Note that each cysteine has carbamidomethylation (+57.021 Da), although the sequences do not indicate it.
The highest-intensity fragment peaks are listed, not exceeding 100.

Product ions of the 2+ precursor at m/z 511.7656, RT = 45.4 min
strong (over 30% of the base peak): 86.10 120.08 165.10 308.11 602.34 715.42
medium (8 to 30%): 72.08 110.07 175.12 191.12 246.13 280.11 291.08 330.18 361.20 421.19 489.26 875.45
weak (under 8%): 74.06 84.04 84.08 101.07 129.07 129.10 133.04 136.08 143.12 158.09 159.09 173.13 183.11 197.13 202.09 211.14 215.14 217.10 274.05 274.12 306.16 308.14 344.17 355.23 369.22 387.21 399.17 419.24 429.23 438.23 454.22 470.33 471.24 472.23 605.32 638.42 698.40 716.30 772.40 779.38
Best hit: FCLLQWR (confidence 0.99)
Mods: only the fixed ones
Error: -0.1 ppm
Bonds covered: 6 of 6
Protein: Eukaryotic translation initiation factor 3 subunit B (NEZAVI_LOCUS9808, A0A9P0MS38)
Position in protein: 585-591
Organism: Nezara viridula
Neutral mass: 1021.517 Da
Assignments:
m/z 84.04: imm. Q-NH3
m/z 86.10: imm. L/I
m/z 101.07: imm. Q
m/z 120.08: imm. F
m/z 133.04: imm. C(cam)
m/z 158.09: y(1)-NH3
m/z 159.09: imm. W
m/z 175.12: y(1)
m/z 246.13: int(CL-CO)
m/z 274.12: int(CL)
m/z 280.11: a(2)
m/z 308.11: b(2)
m/z 344.17: y(2)-NH3
m/z 355.23: int(LLQ)
m/z 361.20: y(2)
m/z 387.21: int(CLL)
m/z 421.19: b(3)
m/z 438.23: y(6)^2
m/z 471.24: y(3)-H2O
m/z 472.23: y(3)-NH3
m/z 489.26: y(3)
m/z 602.34: y(4)
m/z 698.40: y(5)-NH3
m/z 715.42: y(5)
m/z 875.45: y(6)

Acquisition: The sample is from Nezara viridula. Enzyme used for proteolysis: trypsin. Instrument | Q Exactive Plus.